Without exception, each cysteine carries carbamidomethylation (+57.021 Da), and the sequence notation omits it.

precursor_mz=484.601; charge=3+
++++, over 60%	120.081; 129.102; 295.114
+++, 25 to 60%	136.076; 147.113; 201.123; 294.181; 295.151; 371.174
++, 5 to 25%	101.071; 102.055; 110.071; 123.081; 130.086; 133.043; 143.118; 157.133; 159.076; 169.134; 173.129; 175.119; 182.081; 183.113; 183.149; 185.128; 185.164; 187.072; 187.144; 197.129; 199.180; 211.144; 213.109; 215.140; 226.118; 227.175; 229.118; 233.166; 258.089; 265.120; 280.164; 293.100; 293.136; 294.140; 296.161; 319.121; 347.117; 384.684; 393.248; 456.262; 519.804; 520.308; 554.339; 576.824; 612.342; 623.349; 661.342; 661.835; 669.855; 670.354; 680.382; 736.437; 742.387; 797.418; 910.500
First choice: IDANKINEFLFK
Match confidence: 0.99
Lower-ranked matches: none
Mods: none | Chemical formula: C68H106N16O19 | Calculated monoisotopic mass: 1450.7820 Da | Stretches of unproven order: N7-L10
Marked peaks: 120.081 is F immonium, 129.102 is y1-H2O, 147.113 is y1, 201.123 is a2, 294.181 is y2, 910.500 is y7, 130.086 is y1-NH3, 670.354 is y11²⁺+i, 797.418 is y6, 669.855 is y11²⁺, 229.118 is b2, 612.342 is y10²⁺, 102.055 is E immonium, 661.342 is y11-NH3²⁺, 520.308 is y8²⁺+i, 519.804 is y8²⁺, 576.824 is y9²⁺

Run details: Sample from Giardia lamblia ATCC 50803. Proteolytic enzyme: trypsin. Recorded with HCD fragmentation (instrument: Q Exactive Plus).